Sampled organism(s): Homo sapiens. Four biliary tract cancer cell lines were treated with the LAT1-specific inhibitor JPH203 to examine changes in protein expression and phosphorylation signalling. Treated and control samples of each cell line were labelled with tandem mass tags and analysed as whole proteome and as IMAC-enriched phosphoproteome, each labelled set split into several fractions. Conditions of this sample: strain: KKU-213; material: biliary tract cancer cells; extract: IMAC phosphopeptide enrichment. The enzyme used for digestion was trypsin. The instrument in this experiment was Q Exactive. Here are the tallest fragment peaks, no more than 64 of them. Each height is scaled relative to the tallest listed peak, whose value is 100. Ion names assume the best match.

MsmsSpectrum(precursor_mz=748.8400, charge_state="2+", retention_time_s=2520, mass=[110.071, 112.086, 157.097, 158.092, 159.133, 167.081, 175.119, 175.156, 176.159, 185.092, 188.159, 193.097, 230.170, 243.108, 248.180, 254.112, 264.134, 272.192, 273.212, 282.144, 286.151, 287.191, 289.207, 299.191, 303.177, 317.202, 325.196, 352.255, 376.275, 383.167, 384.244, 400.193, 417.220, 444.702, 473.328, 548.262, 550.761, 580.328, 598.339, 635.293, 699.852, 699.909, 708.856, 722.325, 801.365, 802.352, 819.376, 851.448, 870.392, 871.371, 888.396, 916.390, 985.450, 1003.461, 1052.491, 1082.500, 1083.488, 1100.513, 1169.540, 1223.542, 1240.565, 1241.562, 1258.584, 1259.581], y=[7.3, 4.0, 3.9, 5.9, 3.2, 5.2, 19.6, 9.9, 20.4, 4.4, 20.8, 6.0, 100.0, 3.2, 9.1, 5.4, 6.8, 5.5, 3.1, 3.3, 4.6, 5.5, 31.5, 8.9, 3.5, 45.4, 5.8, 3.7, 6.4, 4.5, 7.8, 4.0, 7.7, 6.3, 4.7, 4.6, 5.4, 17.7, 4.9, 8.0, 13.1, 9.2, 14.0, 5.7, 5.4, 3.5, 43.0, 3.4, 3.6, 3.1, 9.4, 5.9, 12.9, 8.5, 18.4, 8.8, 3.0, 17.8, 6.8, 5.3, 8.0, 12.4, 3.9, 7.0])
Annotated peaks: 112.086 [imm. R-NH3]; 158.092 [y1-NH3]; 175.119 [y1]; 230.170 [tag ion]; 264.134 [internal-PPS-H2O]; 282.144 [internal-PPS]; 286.151 [y2-NH3]; 303.177 [y2]; 400.193 [y3-NH3]; 417.220 [y3]; 444.702 [y8-H2O 2+]; 548.262 [y4]; 550.761 [y10 2+]; 580.328 [b4-H3PO4]; 635.293 [y5]; 699.852 [precursor-H3PO4 2+]; 722.325 [y6]; 801.365 [y7-H2O]; 802.352 [y7-NH3]; 819.376 [y7]; 851.448 [b7-H3PO4]; 888.396 [y8-H2O]; 985.450 [y9-H2O]; 1003.461 [y9]; 1082.500 [y10-H2O]; 1083.488 [y10-NH3]; 1100.513 [y10]
Putative peptide: (+229.16)-S(+79.97)PPSPSSMNQR [0.55] or (+229.16)-SPPS(+79.97)PSSMNQR [0.45]
The doubt is over which residue is modified.
From protein: Interferon regulatory factor 2-binding protein 2 (IRF2BP2, Q7Z5L9)
Taxon: Homo sapiens